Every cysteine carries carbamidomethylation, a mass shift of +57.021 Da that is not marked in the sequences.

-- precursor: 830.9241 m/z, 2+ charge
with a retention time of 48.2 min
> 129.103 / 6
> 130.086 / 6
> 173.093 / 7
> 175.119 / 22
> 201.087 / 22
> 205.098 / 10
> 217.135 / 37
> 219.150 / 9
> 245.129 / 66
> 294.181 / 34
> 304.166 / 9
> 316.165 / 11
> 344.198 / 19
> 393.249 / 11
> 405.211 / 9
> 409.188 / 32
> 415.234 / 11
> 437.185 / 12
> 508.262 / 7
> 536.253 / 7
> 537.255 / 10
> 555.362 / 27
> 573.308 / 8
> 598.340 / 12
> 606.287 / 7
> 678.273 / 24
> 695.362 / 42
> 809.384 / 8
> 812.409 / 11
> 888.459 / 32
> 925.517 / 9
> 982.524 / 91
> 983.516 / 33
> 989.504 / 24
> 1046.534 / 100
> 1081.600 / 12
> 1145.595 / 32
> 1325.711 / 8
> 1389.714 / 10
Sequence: AEAPFVGTGM[+15.9949]EPIVAR
Match confidence: 0.99
Alternative assignments: nothing close
Modified residues: oxidation on M10
Molecular formula: C73H117N19O23S
Explained intensity: 57%
Cleavages seen: 8 of 15
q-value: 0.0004
Protein match: DNA-directed RNA polymerase subunit beta (rpoB, Q57CP8)
Residues: 705-720
Protein's organism: Brucella abortus
Residues the ladder does not order: A1-E2, P4-F5, G9-E11, P12-A15
Ion assignments:
m/z 175.119: y1 +R
m/z 555.362: y5
m/z 888.459: y8 +GM[+15.9949]E
m/z 989.504: y9 +T
m/z 1046.534: y10 +G
m/z 1145.595: y11 +V
m/z 573.308: y11(2+)
m/z 1389.714: y13 +PF
m/z 695.362: y13(2+)
m/z 201.087: b2 +AE
m/z 982.524: y10-64
m/z 1081.600: y11-64
m/z 173.093: a2
m/z 304.166: internal FVG
m/z 316.165: internal APF
m/z 344.198: internal PFV
m/z 405.211: internal FVGT
m/z 415.234: internal APFV

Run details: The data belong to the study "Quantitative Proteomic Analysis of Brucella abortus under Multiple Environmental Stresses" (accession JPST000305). Sample from Brucella abortus. Experimental condition: strain: 104-M; material: cells. Digestion: trypsin. MS/MS acquired on Q Exactive.